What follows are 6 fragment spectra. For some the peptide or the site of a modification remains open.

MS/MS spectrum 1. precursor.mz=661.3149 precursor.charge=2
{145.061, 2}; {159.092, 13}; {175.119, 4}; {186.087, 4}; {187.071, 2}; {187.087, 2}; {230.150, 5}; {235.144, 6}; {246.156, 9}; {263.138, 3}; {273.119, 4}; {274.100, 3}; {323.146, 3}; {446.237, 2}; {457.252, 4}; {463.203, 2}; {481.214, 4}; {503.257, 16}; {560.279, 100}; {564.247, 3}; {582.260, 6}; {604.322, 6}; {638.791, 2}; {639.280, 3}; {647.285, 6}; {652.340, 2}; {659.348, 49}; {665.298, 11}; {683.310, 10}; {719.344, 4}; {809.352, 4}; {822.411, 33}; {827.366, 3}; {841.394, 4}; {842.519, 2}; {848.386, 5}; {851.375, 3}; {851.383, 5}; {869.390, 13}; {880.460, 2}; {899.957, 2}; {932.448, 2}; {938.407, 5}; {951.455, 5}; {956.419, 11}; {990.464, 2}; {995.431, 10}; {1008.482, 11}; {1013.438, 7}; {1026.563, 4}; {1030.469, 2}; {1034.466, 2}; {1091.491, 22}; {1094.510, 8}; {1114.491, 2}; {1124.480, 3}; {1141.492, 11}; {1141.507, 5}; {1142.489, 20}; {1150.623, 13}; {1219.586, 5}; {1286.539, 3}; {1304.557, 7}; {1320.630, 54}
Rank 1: TKGWEDFPQGR isolated at M+1, probability 90%
PTMs: none
Chemical formula: C59H85N17O18
Calculated monoisotopic mass: 1319.6258 Da
Neutral mass: 1320.615 Da (M+1 peak)
Peak identities:
  159.092 W immonium
  175.119 y1
  230.150 b2
  457.252 y4
  604.322 y5
  719.344 y6
  848.386 y7
  1034.466 y8
  1091.491 y9
  1219.586 y10
  1320.630 precursor

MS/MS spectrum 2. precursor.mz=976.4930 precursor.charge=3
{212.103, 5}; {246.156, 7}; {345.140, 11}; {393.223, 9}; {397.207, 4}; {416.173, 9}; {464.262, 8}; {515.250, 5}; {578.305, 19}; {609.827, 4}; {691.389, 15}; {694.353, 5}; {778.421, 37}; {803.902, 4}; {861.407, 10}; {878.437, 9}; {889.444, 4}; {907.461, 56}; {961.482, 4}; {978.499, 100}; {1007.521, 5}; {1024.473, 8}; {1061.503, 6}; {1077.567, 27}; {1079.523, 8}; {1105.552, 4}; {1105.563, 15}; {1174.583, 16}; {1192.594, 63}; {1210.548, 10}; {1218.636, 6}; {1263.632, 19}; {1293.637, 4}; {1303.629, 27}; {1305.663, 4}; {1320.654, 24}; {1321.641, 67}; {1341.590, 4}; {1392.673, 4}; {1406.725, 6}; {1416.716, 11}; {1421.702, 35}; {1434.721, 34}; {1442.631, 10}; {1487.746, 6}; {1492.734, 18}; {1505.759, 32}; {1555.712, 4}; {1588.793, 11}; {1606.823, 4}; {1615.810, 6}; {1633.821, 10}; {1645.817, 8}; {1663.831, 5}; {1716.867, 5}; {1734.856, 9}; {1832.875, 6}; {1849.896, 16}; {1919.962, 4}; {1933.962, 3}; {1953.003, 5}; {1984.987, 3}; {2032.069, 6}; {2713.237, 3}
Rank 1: ESPNSLQSHVLEIATGADVAESLNAFAR isolated at M+1, probability 99%
PTMs: none
Chemical formula: C125H200N36O45
Calculated monoisotopic mass: 2925.4468 Da
Organism: Arabidopsis thaliana
Neutral mass: 2926.457 Da (M+1 peak)
Peak identities:
  212.103 int. PN
  246.156 y2
  345.140 int. TGAD
  393.223 y3
  464.262 y4
  578.305 y5
  691.389 y6
  778.421 y7
  803.902 b15^2
  889.444 y8-H2O
  907.461 y8
  961.482 y9-NH3
  978.499 y9
  1061.503 b10-H2O
  1077.567 y10
  1174.583 b11-H2O
  1192.594 b11
  1263.632 y12
  1293.637 a12
  1303.629 b12-H2O
  1320.654 y13
  1321.641 b12
  1406.725 a13
  1416.716 b13-H2O
  1421.702 y14
  1434.721 b13
  1487.746 b14-H2O
  1492.734 y15
  1505.759 b14
  1588.793 b15-H2O
  1645.817 b16-H2O
  1663.831 b16
  1716.867 b17-H2O
  1734.856 b17
  1832.875 b18-NH3
  1849.896 b18

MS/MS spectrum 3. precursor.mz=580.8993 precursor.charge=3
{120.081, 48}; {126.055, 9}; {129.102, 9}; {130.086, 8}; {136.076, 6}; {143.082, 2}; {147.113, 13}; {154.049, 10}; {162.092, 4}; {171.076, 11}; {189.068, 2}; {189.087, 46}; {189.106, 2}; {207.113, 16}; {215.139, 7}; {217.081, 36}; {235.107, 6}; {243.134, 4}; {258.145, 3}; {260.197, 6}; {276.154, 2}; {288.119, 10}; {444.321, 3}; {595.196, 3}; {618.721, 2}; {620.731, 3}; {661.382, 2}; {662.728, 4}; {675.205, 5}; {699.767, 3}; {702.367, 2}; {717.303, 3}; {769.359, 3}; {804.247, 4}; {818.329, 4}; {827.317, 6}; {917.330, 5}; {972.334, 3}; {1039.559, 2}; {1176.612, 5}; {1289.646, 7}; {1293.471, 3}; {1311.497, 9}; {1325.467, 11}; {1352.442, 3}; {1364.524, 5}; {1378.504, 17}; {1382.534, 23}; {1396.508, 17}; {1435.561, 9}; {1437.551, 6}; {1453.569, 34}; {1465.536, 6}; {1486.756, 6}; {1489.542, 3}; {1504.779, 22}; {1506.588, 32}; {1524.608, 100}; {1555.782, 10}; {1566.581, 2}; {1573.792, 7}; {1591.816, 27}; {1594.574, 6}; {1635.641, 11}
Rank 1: SEAAAAFGNDGC[Carbamidomethyl]YLEK + a calcium ion in place of two protons (+37.947 Da) (site open), probability 90%
Neutral mass: 1739.676 Da
Peak identities:
  120.081 F immonium
  129.102 y1-H2O
  130.086 y1-NH3
  136.076 Y immonium
  143.082 int. AA
  147.113 y1
  189.087 a2
  215.139 int. LE-CO
  217.081 b2
  243.134 int. LE
  258.145 y2-H2O
  276.154 y2
  288.119 b3
  620.731 y10^2
  769.359 y6
  818.329 y15-H2O^2
  972.334 b10
  1311.497 y11
  1352.442 b13
  1364.524 y12-H2O
  1382.534 y12
  1435.561 y13-H2O
  1453.569 y13
  1465.536 b14
  1506.588 y14-H2O
  1524.608 y14
  1566.581 a15
  1594.574 b15
  1635.641 y15-H2O

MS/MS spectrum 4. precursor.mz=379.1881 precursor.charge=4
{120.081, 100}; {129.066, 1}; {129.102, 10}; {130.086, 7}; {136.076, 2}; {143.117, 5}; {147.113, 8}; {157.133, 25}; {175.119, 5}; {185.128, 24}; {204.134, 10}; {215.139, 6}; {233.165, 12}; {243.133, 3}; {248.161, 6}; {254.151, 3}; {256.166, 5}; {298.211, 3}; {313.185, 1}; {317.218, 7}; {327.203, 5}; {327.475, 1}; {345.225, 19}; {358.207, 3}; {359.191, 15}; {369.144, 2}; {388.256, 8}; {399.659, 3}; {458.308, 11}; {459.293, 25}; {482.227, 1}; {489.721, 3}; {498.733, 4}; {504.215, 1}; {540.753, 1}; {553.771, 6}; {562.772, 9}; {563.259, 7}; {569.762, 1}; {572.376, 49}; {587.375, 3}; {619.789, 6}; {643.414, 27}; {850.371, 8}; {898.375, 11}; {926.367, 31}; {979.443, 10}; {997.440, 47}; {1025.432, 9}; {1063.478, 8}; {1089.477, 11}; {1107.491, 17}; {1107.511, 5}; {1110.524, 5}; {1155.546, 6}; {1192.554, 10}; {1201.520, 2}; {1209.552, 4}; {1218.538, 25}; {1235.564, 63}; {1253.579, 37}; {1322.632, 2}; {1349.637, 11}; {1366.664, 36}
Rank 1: no reliable match
Neutral mass: 1512.723 Da

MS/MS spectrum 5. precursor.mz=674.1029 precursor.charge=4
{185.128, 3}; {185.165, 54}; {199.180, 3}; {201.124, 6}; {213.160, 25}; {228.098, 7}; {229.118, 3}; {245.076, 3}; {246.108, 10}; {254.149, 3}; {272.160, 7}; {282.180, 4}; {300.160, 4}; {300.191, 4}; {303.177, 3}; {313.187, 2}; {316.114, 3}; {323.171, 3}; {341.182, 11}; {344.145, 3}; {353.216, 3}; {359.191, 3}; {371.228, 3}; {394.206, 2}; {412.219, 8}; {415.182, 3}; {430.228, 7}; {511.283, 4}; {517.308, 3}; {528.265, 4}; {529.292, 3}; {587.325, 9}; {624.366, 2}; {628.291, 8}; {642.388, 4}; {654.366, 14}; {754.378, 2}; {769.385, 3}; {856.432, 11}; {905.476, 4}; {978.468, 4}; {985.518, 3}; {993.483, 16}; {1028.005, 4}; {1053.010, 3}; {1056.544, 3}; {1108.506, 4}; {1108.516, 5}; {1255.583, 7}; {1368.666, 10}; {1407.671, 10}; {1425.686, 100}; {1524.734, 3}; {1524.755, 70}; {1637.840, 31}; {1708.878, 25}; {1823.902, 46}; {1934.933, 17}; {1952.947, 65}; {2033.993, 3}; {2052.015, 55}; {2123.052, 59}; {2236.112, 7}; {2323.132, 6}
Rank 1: LVSASLAVEDALVGLFDHSDHTLQR, probability 99%
PTMs: none
Chemical formula: C118H189N33O39
Calculated monoisotopic mass: 2692.3820 Da
Precursor mass error: +0.2 ppm
Neutral mass: 2692.382 Da
Peak identities:
  185.128 int. LA
  185.165 a2
  201.124 int. SL
  213.160 b2
  228.098 int. SAS-H2O
  229.118 int. VE
  245.076 int. ED
  246.108 int. SAS
  254.149 int. ASL-H2O
  272.160 int. ASL
  282.180 b3-H2O
  300.191 b3
  303.177 y2
  316.114 int. EDA
  344.145 int. VED
  353.216 b4-H2O
  359.191 int. SASL
  371.228 b4
  415.182 int. AVED
  517.308 y4
  624.366 b7-H2O
  628.291 y10^2
  642.388 b7
  654.366 y5
  856.432 y7
  985.518 b10
  993.483 y8
  1108.516 y9
  1255.583 y10
  1368.666 y11
  1407.671 y12-H2O
  1425.686 y12
  1524.755 y13
  1637.840 y14
  1708.878 y15
  1823.902 y16
  1934.933 y17-H2O
  1952.947 y17
  2033.993 y18-H2O
  2052.015 y18
  2123.052 y19

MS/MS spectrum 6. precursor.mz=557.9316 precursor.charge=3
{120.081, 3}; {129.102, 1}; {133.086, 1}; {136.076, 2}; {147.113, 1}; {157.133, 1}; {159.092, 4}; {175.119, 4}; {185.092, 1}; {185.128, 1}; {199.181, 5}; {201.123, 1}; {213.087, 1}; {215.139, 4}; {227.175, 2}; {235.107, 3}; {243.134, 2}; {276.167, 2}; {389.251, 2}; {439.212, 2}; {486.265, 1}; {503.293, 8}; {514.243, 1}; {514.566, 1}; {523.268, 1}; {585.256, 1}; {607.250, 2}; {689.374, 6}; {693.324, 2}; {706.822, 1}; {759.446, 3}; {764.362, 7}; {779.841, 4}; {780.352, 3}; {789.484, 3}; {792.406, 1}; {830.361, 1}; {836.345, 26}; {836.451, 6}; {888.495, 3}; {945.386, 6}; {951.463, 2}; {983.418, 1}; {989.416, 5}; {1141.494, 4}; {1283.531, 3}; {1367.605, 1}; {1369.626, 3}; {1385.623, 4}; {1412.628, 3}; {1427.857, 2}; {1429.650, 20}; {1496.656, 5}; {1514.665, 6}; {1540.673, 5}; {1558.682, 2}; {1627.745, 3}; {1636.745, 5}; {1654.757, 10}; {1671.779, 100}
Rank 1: LENNVIDFWNITR, carrying a calcium ion in place of two protons (+37.947 Da) at an undetermined site, probability 90%
Neutral mass: 1670.773 Da
Peak identities:
  120.081 F immonium
  159.092 W immonium
  175.119 y1
  215.139 a2
  243.134 b2
  276.167 y2
  389.251 y3
  439.212 y10^3
  486.265 y4-NH3
  503.293 y4
  689.374 y5
  706.822 y11-NH3^2
  836.345 b7
  983.418 b8
  989.416 y7
  1283.531 b10
  1412.628 y11-NH3
  1429.650 y11
  1540.673 y12-H2O
  1558.682 y12
  1671.779 precursor

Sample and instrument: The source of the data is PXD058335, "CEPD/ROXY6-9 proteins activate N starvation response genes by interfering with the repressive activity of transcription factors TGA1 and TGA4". Sample from Arabidopsis thaliana. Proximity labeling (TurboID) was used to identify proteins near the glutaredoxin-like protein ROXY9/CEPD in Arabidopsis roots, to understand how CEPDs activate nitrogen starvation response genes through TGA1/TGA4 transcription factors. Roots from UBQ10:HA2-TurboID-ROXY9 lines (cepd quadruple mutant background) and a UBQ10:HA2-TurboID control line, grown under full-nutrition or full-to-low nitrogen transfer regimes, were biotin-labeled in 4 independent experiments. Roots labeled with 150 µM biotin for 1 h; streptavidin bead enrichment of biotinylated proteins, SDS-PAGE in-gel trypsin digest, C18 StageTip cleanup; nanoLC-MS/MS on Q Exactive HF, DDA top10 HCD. Proteolysis was carried out with trypsin. Mass spectrometer: Q Exactive HF. Fragments with a clear isotope pattern were recalculated as singly charged ions.